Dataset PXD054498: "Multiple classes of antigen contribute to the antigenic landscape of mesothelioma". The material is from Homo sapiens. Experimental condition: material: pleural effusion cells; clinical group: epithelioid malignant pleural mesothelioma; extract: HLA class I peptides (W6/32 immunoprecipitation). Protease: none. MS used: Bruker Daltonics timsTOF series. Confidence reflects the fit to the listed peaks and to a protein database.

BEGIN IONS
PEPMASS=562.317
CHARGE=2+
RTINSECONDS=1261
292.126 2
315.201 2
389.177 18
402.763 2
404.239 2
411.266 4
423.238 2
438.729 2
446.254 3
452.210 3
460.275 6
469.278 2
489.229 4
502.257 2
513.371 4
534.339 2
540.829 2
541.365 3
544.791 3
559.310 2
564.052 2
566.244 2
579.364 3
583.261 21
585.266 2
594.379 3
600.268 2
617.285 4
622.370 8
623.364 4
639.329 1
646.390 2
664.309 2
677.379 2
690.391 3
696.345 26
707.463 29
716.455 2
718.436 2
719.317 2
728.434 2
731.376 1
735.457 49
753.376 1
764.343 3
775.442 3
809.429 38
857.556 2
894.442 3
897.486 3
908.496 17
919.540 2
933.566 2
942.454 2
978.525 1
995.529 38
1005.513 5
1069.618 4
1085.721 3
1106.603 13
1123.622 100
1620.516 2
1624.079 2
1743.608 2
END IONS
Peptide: KSVLIMGRGY
Certainty: 99%
Modifications: none | Elemental formula: C50H86N14O13S | Theoretical neutral mass: 1122.6219 Da | Cleavages seen: 5 of 9 | Protein match: Glutamine--fructose-6-phosphate aminotransferase [isomerizing] 1 (GFPT1, Q06210) | Measured neutral mass: 1122.619 Da | Order taken from the database: M6-Y10
Peak annotations:
b3	315.201
a5	513.371
b5	541.365
y5	583.261
y6	696.345
y7	809.429
y8	908.496
y9	995.529
precursor	1123.622